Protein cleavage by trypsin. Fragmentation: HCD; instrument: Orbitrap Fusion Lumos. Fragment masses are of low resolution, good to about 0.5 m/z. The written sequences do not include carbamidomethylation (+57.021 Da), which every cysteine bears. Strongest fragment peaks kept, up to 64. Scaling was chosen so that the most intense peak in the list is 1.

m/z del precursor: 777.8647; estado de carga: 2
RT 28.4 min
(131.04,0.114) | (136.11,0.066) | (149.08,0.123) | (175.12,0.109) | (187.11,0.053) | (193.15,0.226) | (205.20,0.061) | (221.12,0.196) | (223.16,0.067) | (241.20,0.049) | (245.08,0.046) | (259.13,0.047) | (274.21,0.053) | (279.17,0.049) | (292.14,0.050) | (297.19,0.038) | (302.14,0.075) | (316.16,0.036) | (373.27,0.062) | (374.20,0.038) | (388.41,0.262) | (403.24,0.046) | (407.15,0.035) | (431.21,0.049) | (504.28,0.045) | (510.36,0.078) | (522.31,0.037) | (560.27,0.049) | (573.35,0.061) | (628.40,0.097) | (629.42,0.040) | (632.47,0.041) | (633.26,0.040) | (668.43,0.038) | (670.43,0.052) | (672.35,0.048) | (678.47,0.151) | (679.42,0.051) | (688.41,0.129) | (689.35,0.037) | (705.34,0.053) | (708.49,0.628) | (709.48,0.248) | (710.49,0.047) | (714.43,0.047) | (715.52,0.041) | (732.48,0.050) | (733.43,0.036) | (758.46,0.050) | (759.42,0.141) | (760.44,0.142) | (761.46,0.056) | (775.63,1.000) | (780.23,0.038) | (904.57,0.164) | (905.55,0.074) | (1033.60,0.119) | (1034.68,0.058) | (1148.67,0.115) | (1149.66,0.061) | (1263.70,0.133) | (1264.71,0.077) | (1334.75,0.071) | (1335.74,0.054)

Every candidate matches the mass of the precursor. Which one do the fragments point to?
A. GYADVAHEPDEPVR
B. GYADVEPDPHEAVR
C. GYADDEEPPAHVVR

C fits best.

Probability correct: 99%
Matched peaks: 175.12 is y1 | 373.27 is y3 | 510.36 is y4 | 678.47 is y6 | 775.63 is y7 | 388.41 is y7(2+) | 904.57 is y8 | 1033.60 is y9 | 1148.67 is y10 | 1263.70 is y11 | 1334.75 is y12 | 221.12 is b2 | 292.14 is b3 | 407.15 is b4 | 522.31 is b5 | 780.23 is b7 | 758.46 is y7-NH3 | 504.28 is b5-H2O | 193.15 is a2 | 136.11 is immonium Y | 679.42 is y6+i | 905.55 is y8+i | 1034.68 is y9+i | 1149.66 is y10+i | 1264.71 is y11+i | 1335.74 is y12+i